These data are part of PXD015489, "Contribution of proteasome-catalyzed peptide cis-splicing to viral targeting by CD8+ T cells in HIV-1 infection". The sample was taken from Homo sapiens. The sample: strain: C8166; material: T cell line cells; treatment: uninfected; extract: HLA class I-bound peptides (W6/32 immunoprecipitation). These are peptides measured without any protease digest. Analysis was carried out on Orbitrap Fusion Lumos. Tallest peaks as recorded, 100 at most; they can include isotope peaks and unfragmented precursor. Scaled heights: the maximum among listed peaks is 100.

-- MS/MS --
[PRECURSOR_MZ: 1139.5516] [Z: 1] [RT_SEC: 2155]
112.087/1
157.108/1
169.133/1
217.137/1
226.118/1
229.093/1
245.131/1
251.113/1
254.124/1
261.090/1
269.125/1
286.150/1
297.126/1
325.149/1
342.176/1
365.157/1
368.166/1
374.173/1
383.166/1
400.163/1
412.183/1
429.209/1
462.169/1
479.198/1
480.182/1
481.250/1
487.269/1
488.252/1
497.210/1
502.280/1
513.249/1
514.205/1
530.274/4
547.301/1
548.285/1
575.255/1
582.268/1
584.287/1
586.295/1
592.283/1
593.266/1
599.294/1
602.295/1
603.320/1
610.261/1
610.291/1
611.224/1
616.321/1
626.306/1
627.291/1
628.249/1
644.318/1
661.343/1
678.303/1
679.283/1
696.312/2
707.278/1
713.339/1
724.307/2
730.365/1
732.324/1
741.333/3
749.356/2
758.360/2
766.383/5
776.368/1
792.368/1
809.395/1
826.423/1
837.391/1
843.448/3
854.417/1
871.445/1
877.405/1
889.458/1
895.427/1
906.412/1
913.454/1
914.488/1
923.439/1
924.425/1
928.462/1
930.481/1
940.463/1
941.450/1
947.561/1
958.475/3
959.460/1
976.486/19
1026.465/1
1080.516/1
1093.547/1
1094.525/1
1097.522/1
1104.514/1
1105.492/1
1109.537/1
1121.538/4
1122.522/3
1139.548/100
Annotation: 1139.55 is parent | 766.38 is y6 | 1121.54 is parent-H2O | 530.27 is b4 | 1122.52 is parent-NH3 | 958.48 is b8 | 843.45 is a7 | 741.33 is b6-NH3 | 758.36 is b6 | 749.36 is y6-NH3 | 627.29 is b5-NH3 | 854.42 is b7-NH3 | 730.37 is a6 | 644.32 is b5 | 930.48 is a8 | 217.14 is a2 | 513.25 is b4-NH3 | 245.13 is b2 | 871.45 is b7 | 895.43 is y7 | 374.17 is b3 | 941.45 is b8-NH3 | 502.28 is a4 | 616.32 is a5 | 342.18 is int(NNL) | 1026.47 is y8 | 940.46 is b8-H2O | 429.21 is int(NNLS) | 112.09 is immonium R-NH3 | 626.31 is b5-H2O
Assignment: LMERNNLSY
Probability correct: 99%
Close rivals: none found
PTMs: none; Formula: C48H78N14O16S; Monoisotopic mass: 1138.5441 Da; Error: +0.2 ppm; Intensity explained: 72%; Bonds covered: 8 of 8; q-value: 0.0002; Protein match: Hydroxymethylglutaryl-CoA synthase, cytoplasmic (HMGCS1, Q01581); Taxon: Homo sapiens; Stretches of unproven order: none